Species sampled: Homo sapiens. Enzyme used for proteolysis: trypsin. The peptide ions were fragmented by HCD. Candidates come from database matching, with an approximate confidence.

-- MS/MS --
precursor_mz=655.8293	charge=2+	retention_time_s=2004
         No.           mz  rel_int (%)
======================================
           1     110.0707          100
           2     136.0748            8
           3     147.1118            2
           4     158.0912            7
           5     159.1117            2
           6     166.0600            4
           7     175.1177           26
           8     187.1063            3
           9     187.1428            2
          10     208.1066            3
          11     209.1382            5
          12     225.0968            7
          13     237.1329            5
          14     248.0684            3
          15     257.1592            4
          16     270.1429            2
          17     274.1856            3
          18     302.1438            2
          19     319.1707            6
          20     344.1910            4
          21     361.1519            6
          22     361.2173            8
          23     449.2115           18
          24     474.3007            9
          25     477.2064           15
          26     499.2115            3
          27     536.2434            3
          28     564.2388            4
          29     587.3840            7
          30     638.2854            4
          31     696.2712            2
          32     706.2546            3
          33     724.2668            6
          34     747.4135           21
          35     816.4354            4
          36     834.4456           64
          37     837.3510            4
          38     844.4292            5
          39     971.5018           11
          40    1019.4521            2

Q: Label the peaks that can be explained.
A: 110.0707 imm. H | 834.4456 y7 | 175.1177 y1 | 747.4135 y6 | 449.2115 a4 | 477.2064 b4 | 971.5018 y8 | 474.3007 y4 | 361.2173 y3 | 158.0912 y1-NH3 | 225.0968 internal HS | 587.3840 y5 | 361.1519 internal SC(+57.02)L | 724.2668 b6 | 209.1382 internal VH-CO | 237.1329 internal VH | 564.2388 b5 | 837.3510 b7 | 344.1910 y3-NH3 | 257.1592 y2-NH3 | 816.4354 y7-H2O | 248.0684 internal SC(+57.02) | 274.1856 y2 | 706.2546 b6-H2O | 536.2434 a5 | 187.1063 internal SV | 159.1117 internal SV-CO | 696.2712 a6 | 1019.4521 b9-H2O

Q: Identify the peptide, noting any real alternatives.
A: (-17.03)-QEVHSC(+57.02)LLSVR
Probability correct: 0.99